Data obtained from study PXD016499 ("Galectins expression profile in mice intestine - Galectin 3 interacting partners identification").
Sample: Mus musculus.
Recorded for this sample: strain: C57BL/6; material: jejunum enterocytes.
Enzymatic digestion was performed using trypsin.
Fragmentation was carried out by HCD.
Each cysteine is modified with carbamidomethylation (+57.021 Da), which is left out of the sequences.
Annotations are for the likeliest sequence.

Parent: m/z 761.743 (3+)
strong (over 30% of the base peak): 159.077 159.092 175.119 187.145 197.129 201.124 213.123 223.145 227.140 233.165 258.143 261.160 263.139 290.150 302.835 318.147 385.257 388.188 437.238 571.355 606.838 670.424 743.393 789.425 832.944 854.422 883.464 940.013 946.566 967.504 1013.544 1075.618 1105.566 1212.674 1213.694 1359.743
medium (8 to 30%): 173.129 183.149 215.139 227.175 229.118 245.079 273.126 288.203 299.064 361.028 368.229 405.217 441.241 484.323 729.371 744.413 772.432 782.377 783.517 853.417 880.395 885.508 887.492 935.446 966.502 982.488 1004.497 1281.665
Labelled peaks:
| m/z | ion |
|---|---|
| 159.077 | b2 |
| 175.119 | y1 |
| 187.145 | LT-CO internal |
| 197.129 | VP internal |
| 215.139 | LT internal |
| 233.165 | FL-CO internal |
| 258.143 | b3 |
| 261.160 | FL internal |
| 288.203 | y2 |
| 368.229 | y3-NH3 |
| 385.257 | y3 |
| 405.217 | b4 |
| 484.323 | y4 |
| 571.355 | y5 |
| 606.838 | y10²⁺ |
| 670.424 | y6 |
| 783.517 | y7 |
| 789.425 | y13²⁺ |
| 832.944 | y14²⁺ |
| 883.464 | y15²⁺ |
| 940.013 | y16²⁺ |
| 946.566 | y8 |
| 1013.544 | y17²⁺ |
| 1075.618 | y9 |
| 1212.674 | y10 |
| 1359.743 | y11 |
Call: TGVFLTSAFFHEYLVSVPLR
Match confidence: almost certain, 99%
Modified residues: none
Chemical formula: C110H163N25O28
Monoisotopic mass: 2282.2099 Da
Explained intensity: 48%
Cleavages seen: 17 of 19
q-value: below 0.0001
Source protein: Diacylglycerol O-acyltransferase 1 (Dgat1, Q9Z2A7)
Protein's organism: Mus musculus
Measured neutral mass: 2282.207 Da